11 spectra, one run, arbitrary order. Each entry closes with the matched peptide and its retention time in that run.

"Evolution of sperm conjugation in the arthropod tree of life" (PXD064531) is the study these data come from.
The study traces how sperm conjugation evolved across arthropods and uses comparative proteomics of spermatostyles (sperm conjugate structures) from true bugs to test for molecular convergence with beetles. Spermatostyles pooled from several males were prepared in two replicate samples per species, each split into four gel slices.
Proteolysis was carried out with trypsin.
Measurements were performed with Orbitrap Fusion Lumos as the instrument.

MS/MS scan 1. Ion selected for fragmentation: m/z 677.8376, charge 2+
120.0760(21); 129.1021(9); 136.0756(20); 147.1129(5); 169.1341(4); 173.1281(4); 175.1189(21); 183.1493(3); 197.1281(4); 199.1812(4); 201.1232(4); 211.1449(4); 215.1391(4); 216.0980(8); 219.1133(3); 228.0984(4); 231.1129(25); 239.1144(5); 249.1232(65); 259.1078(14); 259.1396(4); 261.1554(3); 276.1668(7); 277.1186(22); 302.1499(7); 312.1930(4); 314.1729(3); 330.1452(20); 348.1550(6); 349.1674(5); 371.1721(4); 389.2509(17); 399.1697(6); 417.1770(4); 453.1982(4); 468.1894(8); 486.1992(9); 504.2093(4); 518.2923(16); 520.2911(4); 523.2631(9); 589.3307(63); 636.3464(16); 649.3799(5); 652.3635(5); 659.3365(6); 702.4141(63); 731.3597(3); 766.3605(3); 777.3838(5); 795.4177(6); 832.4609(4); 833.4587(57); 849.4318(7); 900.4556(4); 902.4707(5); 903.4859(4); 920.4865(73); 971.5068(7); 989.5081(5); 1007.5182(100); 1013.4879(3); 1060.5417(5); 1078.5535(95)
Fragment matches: 175.1189 (y(1)), 276.1668 (y(2)), 389.2509 (y(3)), 518.2923 (y(4)), 589.3307 (y(5)), 702.4141 (y(6)), 833.4587 (y(7)), 920.4865 (y(8)), 1007.5182 (y(9)), 1078.5535 (y(10)), 277.1186 (b(2)), 348.1550 (b(3)), 259.1396 (y(2)-17), 902.4707 (y(8)-18), 989.5081 (y(9)-18), 1060.5417 (y(10)-18), 259.1078 (b(2)-18), 330.1452 (b(3)-18), 417.1770 (b(4)-18), 504.2093 (b(5)-18), 249.1232 (a(2)), 197.1281 (internal LT-18), 215.1391 (internal LT), 219.1133 (internal FA), 314.1729 (internal IAE)
Potential peptides:
1. EFASSMIAELTR (very strong, 99%)
Elution time: 94.0 minutes

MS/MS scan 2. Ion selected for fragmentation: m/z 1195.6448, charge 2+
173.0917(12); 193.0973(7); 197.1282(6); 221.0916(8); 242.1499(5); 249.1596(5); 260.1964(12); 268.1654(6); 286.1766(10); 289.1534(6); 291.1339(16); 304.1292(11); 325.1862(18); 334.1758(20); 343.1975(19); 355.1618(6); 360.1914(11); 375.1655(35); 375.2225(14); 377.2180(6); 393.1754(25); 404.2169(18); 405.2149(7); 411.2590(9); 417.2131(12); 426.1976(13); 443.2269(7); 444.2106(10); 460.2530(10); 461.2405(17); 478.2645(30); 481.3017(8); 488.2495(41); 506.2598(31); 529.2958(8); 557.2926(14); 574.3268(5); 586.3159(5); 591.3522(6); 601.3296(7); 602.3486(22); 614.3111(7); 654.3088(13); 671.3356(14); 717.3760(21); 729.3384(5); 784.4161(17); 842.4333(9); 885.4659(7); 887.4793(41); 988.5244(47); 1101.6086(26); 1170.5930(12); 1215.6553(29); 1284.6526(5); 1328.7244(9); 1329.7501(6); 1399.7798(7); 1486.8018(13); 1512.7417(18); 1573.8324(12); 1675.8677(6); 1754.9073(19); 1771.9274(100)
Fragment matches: 260.1964 (y(2)), 375.2225 (y(3)), 602.3486 (y(5)), 717.3760 (y(6)), 887.4793 (y(8)), 988.5244 (y(9)), 1101.6086 (y(10)), 1215.6553 (y(11)), 1328.7244 (y(12)), 1399.7798 (y(13)), 1486.8018 (y(14)), 1573.8324 (y(15)), 1771.9274 (y(17)), 173.0917 (b(2)), 286.1766 (b(3)), 343.1975 (b(4)), 506.2598 (b(5)), 1754.9073 (y(17)-17), 268.1654 (b(3)-18), 325.1862 (b(4)-18), 488.2495 (b(5)-18), 601.3296 (b(6)-18), 478.2645 (a(5)), 193.0973 (internal GY-28), 221.0916 (internal GY), 242.1499 (internal AIG), 334.1758 (internal IGY), 405.2149 (internal AIGY), 444.2106 (internal PTSSA), 557.2926 (internal PTSSAL)
Potential peptides:
1. TAIGYIPTSSALNLTGLDNIDLK (very strong, 99%)
Elution time: 108.7 minutes

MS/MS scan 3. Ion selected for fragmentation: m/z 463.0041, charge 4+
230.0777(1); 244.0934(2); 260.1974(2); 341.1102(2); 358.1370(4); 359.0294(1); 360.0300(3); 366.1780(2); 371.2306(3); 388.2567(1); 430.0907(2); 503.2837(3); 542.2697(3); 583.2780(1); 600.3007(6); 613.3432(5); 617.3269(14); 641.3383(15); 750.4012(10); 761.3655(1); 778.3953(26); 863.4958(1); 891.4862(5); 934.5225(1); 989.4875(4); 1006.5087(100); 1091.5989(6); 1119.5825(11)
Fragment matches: 260.1974 (y(2)), 388.2567 (y(3)), 503.2837 (y(4)), 617.3269 (y(5)), 542.2697 (b(4)), 641.3383 (b(5)), 778.3953 (b(6)), 891.4862 (b(7)), 1006.5087 (b(8)), 371.2306 (y(3)-17), 600.3007 (y(5)-17), 761.3655 (b(6)-17), 989.4875 (b(8)-17), 613.3432 (a(5)), 750.4012 (a(6)), 230.0777 (internal ND), 244.0934 (internal DQ), 358.1370 (internal NDQ), 366.1780 (internal HID)
Potential peptides:
1. RQEQVHIDLLNDQLK (very strong, 99%)
Elution time: 71.0 minutes

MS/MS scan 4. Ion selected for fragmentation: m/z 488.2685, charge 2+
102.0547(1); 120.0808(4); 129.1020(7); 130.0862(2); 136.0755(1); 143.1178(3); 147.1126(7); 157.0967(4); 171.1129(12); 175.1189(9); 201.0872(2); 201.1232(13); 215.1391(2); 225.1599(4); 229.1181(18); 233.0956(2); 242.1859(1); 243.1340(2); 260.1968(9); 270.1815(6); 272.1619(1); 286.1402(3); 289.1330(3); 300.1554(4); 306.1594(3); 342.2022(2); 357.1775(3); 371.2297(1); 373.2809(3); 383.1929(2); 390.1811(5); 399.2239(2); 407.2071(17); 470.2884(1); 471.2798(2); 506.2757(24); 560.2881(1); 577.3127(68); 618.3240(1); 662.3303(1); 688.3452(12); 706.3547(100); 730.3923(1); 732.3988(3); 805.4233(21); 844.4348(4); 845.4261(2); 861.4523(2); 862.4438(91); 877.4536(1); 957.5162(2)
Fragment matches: 175.1189 (y(1)), 306.1594 (y(2)), 407.2071 (y(3)), 506.2757 (y(4)), 577.3127 (y(5)), 706.3547 (y(6)), 805.4233 (y(7)), 862.4438 (y(8)), 171.1129 (b(2)), 270.1815 (b(3)), 399.2239 (b(4)), 289.1330 (y(2)-17), 390.1811 (y(3)-17), 560.2881 (y(5)-17), 688.3452 (y(6)-18), 844.4348 (y(8)-18), 845.4261 (y(8)-17), 143.1178 (a(2)), 242.1859 (a(3)), 371.2297 (a(4)), 129.1020 (internal GV-28), 157.0967 (internal GV), 201.0872 (internal EA), 201.1232 (internal VT), 229.1181 (internal VE), 233.0956 (internal TM), 272.1619 (internal AVT), 286.1402 (internal GVE), 300.1554 (internal VEA), 357.1775 (internal GVEA), 102.0547 (imm. E)
Potential peptides:
1. LGVEAVTMR (very strong, 99%)
Elution time: 59.7 minutes

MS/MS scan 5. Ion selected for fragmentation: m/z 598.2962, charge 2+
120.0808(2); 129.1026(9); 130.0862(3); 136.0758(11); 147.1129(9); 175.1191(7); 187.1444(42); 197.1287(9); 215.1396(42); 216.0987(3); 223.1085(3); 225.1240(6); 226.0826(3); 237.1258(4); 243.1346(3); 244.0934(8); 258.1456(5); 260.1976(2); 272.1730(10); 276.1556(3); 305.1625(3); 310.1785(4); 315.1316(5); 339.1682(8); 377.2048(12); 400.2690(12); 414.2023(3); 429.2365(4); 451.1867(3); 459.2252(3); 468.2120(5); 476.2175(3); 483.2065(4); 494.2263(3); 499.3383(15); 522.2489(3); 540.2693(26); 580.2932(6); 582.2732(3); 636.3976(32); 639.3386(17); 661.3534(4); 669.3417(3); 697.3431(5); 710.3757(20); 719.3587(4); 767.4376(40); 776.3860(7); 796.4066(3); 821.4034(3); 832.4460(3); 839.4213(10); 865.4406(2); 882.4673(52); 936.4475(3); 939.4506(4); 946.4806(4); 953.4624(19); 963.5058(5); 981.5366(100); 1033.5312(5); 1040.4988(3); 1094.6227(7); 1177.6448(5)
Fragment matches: 147.1129 (y(1)), 276.1556 (y(2)), 377.2048 (y(3)), 540.2693 (y(4)), 639.3386 (y(5)), 710.3757 (y(6)), 839.4213 (y(7)), 953.4624 (y(8)), 243.1346 (b(2)), 129.1026 (y(1)-18), 130.0862 (y(1)-17), 258.1456 (y(2)-18), 821.4034 (y(7)-18), 225.1240 (b(2)-18), 339.1682 (b(3)-18), 468.2120 (b(4)-18), 215.1396 (a(2)), 315.1316 (internal NEA), 414.2023 (internal NEAV), 136.0758 (imm. Y)
Potential peptides:
1. ELNEAVYTEK (very strong, 99%)
Looks chimeric with: GVTYDTGGADIK, charge 2, m/z 598.79; its peaks: 260.1976 (y(2)), 661.3534 (y(7)), 776.3860 (y(8)), 939.4506 (y(9)), 1040.4988 (y(10))
Elution time: 47.6 minutes

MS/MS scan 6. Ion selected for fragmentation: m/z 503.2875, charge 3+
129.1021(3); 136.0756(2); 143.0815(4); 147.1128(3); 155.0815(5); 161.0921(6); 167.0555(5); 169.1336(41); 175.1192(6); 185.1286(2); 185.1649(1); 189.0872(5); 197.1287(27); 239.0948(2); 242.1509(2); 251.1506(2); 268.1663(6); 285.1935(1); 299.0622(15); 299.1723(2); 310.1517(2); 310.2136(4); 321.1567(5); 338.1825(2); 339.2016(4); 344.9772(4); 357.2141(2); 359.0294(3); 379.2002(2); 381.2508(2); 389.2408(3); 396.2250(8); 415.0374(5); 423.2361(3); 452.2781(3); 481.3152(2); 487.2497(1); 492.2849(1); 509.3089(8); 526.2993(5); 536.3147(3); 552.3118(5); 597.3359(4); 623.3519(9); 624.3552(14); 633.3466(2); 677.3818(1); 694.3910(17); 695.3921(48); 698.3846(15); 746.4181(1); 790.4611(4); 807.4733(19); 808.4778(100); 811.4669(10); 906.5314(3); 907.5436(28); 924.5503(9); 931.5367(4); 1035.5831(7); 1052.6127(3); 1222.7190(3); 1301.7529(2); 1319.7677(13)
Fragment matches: 147.1128 (y(1)), 389.2408 (y(3)), 526.2993 (y(4)), 597.3359 (y(5)), 299.1723 (y(5)^2), 698.3846 (y(6)), 811.4669 (y(7)), 924.5503 (y(8)), 1052.6127 (y(9)), 1222.7190 (y(11)), 1319.7677 (y(12)), 189.0872 (b(2)), 129.1021 (y(1)-18), 1035.5831 (y(9)-17), 1301.7529 (y(12)-18), 161.0921 (a(2))
Potential peptides:
1. STPGLQLLTAHLEK (very strong, 99%)
Elution time: 79.4 minutes

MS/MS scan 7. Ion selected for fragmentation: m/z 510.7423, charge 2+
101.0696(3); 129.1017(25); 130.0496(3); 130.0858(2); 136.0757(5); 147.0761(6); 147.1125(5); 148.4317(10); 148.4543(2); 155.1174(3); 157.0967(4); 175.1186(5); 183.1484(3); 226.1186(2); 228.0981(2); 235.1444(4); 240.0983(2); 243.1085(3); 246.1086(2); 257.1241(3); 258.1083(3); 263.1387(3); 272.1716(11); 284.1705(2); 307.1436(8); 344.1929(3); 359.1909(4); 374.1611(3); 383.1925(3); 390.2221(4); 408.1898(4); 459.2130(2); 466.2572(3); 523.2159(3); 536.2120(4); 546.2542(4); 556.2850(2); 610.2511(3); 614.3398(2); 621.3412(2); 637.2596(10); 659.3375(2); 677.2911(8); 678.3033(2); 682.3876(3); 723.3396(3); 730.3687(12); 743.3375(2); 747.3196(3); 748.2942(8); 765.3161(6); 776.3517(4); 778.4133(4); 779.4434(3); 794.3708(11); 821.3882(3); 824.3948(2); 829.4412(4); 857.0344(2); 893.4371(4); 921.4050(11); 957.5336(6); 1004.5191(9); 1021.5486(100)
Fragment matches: 147.1125 (y(1)), 307.1436 (y(2)), 536.2120 (y(4)), 637.2596 (y(5)), 765.3161 (y(6)), 921.4050 (y(8)), 157.0967 (b(2)), 130.0858 (y(1)-17), 748.2942 (y(6)-17), 374.1611 (y(6)-18^2), 129.1017 (a(2)), 101.0696 (imm. Q)
Potential peptides:
1. VGVQTNDC(+57.02)K (very strong, 99%)
Elution time: 24.9 minutes

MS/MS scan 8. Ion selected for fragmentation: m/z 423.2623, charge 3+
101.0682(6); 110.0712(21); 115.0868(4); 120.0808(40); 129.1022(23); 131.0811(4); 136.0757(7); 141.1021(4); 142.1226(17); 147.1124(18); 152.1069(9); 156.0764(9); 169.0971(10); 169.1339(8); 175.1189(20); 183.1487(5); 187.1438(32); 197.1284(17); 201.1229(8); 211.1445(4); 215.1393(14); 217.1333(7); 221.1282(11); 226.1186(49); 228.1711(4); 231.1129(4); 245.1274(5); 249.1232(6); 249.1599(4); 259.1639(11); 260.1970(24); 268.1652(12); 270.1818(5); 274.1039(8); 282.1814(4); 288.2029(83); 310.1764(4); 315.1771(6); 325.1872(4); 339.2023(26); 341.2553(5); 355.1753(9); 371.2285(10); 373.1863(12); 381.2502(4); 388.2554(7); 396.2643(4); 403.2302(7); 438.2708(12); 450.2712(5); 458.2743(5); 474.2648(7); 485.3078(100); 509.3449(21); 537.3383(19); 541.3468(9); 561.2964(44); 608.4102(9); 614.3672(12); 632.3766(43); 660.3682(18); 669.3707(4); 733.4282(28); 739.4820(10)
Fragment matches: 175.1189 (y(1)), 288.2029 (y(2)), 403.2302 (y(3)), 474.2648 (y(4)), 561.2964 (y(5)), 660.3682 (y(6)), 228.1711 (b(2)), 341.2553 (b(3)), 509.3449 (b(5)), 608.4102 (b(6)), 211.1445 (b(2)-17), 268.1652 (internal PAV), 270.1818 (internal AVV), 274.1039 (internal SAD), 282.1814 (internal LPA), 381.2502 (internal LPAV)
Potential peptides:
1. VKLPAVVSADLR (very strong, 99%)
Elution time: 71.6 minutes

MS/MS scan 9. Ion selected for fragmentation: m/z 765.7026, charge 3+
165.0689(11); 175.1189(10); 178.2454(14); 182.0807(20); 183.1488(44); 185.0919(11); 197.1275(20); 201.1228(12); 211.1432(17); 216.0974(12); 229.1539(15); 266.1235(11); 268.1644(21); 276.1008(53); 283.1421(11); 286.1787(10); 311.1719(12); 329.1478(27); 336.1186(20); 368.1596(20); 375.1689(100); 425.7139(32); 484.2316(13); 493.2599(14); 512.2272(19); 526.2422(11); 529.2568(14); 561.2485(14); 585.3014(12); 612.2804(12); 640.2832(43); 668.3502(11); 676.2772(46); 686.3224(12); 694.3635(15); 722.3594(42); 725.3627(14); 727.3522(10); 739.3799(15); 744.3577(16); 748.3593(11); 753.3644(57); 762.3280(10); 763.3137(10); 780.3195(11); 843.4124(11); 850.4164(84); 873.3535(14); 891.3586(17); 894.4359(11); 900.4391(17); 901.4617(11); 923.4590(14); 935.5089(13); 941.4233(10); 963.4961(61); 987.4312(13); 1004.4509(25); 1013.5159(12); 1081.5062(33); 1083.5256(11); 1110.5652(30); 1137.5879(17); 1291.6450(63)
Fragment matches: 182.0807 (y(1)), 329.1478 (y(2)), 484.2316 (y(7)^2), 1081.5062 (y(9)), 1291.6450 (y(11)), 276.1008 (b(2)), 375.1689 (b(3)), 561.2485 (b(4)), 676.2772 (b(5)), 763.3137 (b(6)), 891.3586 (b(7)), 1004.4509 (b(8)), 694.3635 (y(12)-17^2), 311.1719 (b(3)-64), 612.2804 (b(5)-64), 873.3535 (b(7)-18), 987.4312 (b(8)-17), 268.1644 (internal PIG), 526.2422 (internal PYHQ), 585.3014 (internal PIGGPY)
Potential peptides:
1. M(+15.99)QVWDSQLPIGGPYHQIFY (very strong, 99%)
Elution time: 105.9 minutes

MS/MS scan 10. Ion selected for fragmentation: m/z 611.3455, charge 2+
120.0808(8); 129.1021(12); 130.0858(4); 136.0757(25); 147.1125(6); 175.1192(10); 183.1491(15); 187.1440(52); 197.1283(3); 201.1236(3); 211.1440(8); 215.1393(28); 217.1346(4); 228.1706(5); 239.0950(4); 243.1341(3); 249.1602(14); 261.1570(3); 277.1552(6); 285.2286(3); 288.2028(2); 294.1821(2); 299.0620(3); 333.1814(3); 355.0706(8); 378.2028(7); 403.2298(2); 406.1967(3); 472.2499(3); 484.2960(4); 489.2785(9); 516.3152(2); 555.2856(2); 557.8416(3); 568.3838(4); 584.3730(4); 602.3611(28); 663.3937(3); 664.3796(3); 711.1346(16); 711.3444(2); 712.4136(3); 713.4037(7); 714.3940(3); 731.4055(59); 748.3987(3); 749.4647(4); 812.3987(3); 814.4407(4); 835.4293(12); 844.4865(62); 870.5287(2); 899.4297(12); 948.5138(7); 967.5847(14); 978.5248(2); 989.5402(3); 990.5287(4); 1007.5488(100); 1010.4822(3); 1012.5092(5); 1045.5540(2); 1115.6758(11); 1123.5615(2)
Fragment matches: 175.1192 (y(1)), 288.2028 (y(2)), 489.2785 (y(4)), 602.3611 (y(5)), 731.4055 (y(6)), 844.4865 (y(7)), 1007.5488 (y(8)), 215.1393 (b(2)), 378.2028 (b(3)), 472.2499 (y(4)-17), 989.5402 (y(8)-18), 990.5287 (y(8)-17), 197.1283 (b(2)-18), 187.1440 (a(2)), 201.1236 (internal SL), 243.1341 (internal LE), 249.1602 (internal LY-28), 277.1552 (internal LY), 406.1967 (internal YLE), 136.0757 (imm. Y)
Potential peptides:
1. TLYLELNSLR (very strong, 99%)
Elution time: 85.1 minutes

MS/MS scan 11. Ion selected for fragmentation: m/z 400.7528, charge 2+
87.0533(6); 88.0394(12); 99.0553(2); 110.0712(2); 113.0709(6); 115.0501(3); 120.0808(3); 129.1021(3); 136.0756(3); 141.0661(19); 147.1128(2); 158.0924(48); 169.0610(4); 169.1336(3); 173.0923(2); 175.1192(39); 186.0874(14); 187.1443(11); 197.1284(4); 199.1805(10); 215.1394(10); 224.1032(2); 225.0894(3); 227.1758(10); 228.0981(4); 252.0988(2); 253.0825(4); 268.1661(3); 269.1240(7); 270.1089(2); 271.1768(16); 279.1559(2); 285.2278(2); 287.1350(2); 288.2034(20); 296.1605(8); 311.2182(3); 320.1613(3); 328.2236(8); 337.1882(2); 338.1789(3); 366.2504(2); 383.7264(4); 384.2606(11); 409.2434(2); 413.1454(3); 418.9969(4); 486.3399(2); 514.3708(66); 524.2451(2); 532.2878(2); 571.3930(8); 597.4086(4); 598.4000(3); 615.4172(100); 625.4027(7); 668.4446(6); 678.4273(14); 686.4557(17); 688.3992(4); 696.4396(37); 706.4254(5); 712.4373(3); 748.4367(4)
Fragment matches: 175.1192 (y(1)), 288.2034 (y(2)), 514.3708 (y(4)), 615.4172 (y(5)), 686.4557 (y(6)), 186.0874 (b(2)), 287.1350 (b(3)), 271.1768 (y(2)-17), 384.2606 (y(3)-17), 597.4086 (y(5)-18), 668.4446 (y(6)-18), 169.0610 (b(2)-17), 269.1240 (b(3)-18), 270.1089 (b(3)-17), 158.0924 (a(2)), 173.0923 (internal AT), 187.1443 (internal TI-28), 197.1284 (internal TI-18), 199.1805 (internal IL-28), 215.1394 (internal TI), 227.1758 (internal IL), 328.2236 (internal TIL)
Potential peptides:
1. NATILIR (very strong, 98%)
Elution time: 52.1 minutes